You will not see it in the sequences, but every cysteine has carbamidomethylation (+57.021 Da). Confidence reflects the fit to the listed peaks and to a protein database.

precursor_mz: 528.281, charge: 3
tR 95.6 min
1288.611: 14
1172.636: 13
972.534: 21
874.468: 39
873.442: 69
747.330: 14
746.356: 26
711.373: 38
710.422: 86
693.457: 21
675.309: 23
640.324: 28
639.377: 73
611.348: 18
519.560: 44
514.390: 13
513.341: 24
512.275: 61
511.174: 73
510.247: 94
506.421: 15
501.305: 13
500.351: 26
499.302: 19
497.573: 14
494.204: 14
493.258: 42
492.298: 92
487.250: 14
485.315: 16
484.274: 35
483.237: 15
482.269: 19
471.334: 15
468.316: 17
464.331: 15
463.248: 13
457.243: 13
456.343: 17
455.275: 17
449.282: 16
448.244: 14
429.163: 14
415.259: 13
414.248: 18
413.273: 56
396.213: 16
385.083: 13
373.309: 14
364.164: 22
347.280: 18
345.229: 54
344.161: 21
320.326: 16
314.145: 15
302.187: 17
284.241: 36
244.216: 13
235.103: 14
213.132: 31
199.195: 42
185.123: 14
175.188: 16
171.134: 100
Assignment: VVPDAEVYAFFGLR
Match confidence: 99%
Alternative assignments: none close
Modified residues: none | Formula: C76H111N17O20 | Explained intensity: 25% | Bonds covered: 7 of 13 | Observed mass: 1581.821 Da
Ion assignments:
1288.611: 14 [?]
1172.636: 13 [y10]
972.534: 21 [y8]
874.468: 39 [?]
873.442: 69 [b8]
747.330: 14 [?]
746.356: 26 [?]
711.373: 38 [?]
710.422: 86 [y6]
693.457: 21 [?]
675.309: 23 [int PDAEVY]
640.324: 28 [?]
639.377: 73 [y5]
611.348: 18 [?]
519.560: 44 [?]
514.390: 13 [?]
513.341: 24 [?]
512.275: 61 [?]
511.174: 73 [?]
510.247: 94 [?]
506.421: 15 [?]
501.305: 13 [?]
500.351: 26 [?]
499.302: 19 [?]
497.573: 14 [?]
494.204: 14 [?]
493.258: 42 [?]
492.298: 92 [y4]
487.250: 14 [?]
485.315: 16 [?]
484.274: 35 [?]
483.237: 15 [?]
482.269: 19 [b5]
471.334: 15 [?]
468.316: 17 [?]
464.331: 15 [?]
463.248: 13 [?]
457.243: 13 [?]
456.343: 17 [?]
455.275: 17 [?]
449.282: 16 [?]
448.244: 14 [?]
429.163: 14 [?]
415.259: 13 [?]
414.248: 18 [?]
413.273: 56 [?]
396.213: 16 [?]
385.083: 13 [?]
373.309: 14 [?]
364.164: 22 [?]
347.280: 18 [?]
345.229: 54 [y3]
344.161: 21 [?]
320.326: 16 [?]
314.145: 15 [?]
302.187: 17 [?]
284.241: 36 [?]
244.216: 13 [?]
235.103: 14 [?]
213.132: 31 [?]
199.195: 42 [?]
185.123: 14 [?]
175.188: 16 [?]
171.134: 100 [?]

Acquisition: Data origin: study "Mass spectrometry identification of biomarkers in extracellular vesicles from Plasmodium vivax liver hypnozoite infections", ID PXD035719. Recorded for this sample: material: plasma extracellular vesicles. Digestion was done with trypsin. Spectra from Orbitrap Fusion Lumos, fragmentation method HCD.